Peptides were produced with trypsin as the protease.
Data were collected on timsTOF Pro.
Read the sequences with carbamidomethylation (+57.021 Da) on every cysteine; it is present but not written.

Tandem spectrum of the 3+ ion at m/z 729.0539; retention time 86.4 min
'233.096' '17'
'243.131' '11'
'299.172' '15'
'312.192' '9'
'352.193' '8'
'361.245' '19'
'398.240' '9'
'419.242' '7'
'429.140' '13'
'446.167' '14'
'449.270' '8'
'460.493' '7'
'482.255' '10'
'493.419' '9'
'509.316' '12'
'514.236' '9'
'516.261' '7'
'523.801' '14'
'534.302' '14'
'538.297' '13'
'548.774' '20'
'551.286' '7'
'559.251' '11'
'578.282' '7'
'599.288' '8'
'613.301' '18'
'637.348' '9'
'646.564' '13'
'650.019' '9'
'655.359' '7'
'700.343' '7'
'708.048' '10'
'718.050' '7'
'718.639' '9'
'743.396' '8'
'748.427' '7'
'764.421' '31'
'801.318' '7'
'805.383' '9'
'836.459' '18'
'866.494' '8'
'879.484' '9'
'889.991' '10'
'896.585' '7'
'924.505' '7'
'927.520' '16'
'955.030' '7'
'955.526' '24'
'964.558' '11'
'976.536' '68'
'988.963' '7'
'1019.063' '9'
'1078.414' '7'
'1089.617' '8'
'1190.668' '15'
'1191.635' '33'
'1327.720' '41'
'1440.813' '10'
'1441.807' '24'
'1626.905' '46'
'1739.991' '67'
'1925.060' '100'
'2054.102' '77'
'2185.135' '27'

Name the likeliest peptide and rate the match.
- MEANLVSIHTLPELEFITK 99%

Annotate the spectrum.
233.096 (a2); 299.172 (int(ANL)); 312.192 (int(TLP)); 361.245 (y3); 398.240 (int(ANLV)); 429.140 (b4-NH3); 446.167 (b4); 548.774 (b10^2+); 559.251 (b5); 637.348 (y5); 655.359 (y11-H2O^2+); 764.421 (y13^2+); 879.484 (y7); 927.520 (y16^2+); 976.536 (y8); 1019.063 (y18-NH3^2+); 1089.617 (y9); 1190.668 (y10); 1191.635 (b11-H2O); 1327.720 (y11); 1440.813 (y12); 1626.905 (y14); 1739.991 (y15); 1925.060 (y17); 2054.102 (y18)